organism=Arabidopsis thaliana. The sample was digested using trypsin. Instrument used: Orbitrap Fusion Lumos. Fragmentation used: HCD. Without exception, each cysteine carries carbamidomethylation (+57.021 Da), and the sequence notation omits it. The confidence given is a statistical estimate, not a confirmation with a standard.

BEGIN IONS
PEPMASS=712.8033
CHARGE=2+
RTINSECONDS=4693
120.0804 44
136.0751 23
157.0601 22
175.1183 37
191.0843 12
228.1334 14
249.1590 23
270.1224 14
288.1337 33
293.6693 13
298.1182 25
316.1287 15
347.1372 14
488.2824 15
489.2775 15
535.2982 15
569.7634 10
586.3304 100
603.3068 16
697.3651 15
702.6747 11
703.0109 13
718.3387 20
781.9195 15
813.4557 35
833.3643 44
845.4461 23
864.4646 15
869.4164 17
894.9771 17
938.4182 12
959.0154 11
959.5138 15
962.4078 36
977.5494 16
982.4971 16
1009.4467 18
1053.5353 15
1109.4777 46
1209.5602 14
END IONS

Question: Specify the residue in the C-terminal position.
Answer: Arginine, symbol R.

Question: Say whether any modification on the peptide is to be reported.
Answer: No reportable modification.

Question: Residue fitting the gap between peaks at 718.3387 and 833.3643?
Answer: Observed difference: 115.0256. Matching residue: aspartate (D). Residue mass: 115.0269.

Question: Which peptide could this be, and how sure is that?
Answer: EWFEDDDALER
Assignment confidence: 0.99
Alternative assignments: none

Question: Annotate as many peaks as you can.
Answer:
- y9+, 1109.4777
- y7+, 833.3643
- immonium F, 120.0804
- y1+, 175.1183
- y8+, 962.4078
- a2+, 288.1337
- b2-H2O+, 298.1182
- y6+, 718.3387
- y5+, 603.3068
- b2+, 316.1287
- y4+, 488.2824

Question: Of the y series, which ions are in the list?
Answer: y1, y4, y5, y6, y7, y8 and y9.

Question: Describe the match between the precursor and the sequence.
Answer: theoretical_mz=712.8019; error=+2.0 ppm.